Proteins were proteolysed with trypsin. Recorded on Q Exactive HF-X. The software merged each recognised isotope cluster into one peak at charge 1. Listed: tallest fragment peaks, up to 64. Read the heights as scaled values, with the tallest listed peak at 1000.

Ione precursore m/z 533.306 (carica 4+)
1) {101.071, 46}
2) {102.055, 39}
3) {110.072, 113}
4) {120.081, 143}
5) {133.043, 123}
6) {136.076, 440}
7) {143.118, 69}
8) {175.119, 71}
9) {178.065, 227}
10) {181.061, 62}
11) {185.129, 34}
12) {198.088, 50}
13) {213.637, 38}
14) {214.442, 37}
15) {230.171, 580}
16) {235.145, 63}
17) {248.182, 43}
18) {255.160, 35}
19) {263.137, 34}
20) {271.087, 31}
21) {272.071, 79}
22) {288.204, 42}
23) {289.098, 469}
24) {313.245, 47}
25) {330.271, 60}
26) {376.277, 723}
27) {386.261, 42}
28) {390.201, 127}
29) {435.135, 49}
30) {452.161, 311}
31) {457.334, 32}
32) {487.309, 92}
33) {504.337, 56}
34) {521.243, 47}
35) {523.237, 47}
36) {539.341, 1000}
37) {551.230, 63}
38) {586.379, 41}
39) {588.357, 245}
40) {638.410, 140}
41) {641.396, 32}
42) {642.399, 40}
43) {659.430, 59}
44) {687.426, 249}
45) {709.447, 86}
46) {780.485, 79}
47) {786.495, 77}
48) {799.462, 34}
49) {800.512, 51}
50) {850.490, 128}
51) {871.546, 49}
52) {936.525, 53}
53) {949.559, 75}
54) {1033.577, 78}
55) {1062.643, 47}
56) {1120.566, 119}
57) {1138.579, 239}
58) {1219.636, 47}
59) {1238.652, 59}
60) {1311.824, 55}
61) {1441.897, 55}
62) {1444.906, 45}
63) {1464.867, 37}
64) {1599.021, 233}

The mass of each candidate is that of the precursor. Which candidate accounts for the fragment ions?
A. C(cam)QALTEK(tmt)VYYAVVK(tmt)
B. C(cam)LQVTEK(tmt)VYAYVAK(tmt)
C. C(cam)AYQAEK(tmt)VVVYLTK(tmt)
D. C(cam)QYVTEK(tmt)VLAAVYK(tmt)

Candidate D, C(cam)QYVTEK(tmt)VLAAVYK(tmt). b and y ions matched to peaks: 2 for A, 3 for B, 1 for C and 9 for D.

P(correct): 99%
Identified fragments: 539.341 = y2, 376.277 = y1, 230.171 = intact tag, 289.098 = b2, 136.076 = Y immonium, 452.161 = b3, 687.426 = internal-VTEK(tmt), 588.357 = internal-TEK(tmt), 1138.579 = b7, 638.410 = y3, 133.043 = a1, 1120.566 = b7-H2O, 487.309 = internal-EK(tmt), 709.447 = y4, 780.485 = y5, 272.071 = b2-NH3, 551.230 = b4, 435.135 = b3-NH3, 1219.636 = b8-H2O, 523.237 = a4, 101.071 = Q immonium, 586.379 = internal-EK(tmt)V, 102.055 = E immonium, 185.129 = internal-LA, 457.334 = internal-K(tmt)V, 271.087 = b2-H2O